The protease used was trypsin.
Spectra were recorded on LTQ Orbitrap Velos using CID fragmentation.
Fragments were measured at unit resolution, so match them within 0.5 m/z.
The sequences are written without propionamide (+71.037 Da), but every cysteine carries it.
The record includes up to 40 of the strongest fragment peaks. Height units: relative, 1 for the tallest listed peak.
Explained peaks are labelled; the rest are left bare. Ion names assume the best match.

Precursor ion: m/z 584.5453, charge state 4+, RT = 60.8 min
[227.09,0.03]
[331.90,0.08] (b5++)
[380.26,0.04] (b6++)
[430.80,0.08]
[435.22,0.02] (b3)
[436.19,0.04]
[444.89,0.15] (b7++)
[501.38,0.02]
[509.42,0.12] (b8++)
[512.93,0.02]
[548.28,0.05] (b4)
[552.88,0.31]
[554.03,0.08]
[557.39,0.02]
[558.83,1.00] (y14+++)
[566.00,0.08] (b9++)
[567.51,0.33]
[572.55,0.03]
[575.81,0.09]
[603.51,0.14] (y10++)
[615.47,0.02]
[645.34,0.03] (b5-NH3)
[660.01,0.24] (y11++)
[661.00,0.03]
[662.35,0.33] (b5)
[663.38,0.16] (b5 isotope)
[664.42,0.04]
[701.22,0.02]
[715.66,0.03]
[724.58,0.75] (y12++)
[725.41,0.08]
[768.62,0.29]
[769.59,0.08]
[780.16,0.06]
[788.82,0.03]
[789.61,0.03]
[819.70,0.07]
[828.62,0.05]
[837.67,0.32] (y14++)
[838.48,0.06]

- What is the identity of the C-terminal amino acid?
  K, lysine.

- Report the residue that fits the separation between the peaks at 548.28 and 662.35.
  The separation is 114.07, consistent with asparagine (N) at residue mass 114.04.

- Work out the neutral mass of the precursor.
  2334.152 Da; that is (m/z − 1.00728) times 4.

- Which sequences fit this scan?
  YRDINPEEIVSQMQEIDKK
P(correct): 99%
Next best: nothing close

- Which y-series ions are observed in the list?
  y10, y11, y12 and y14.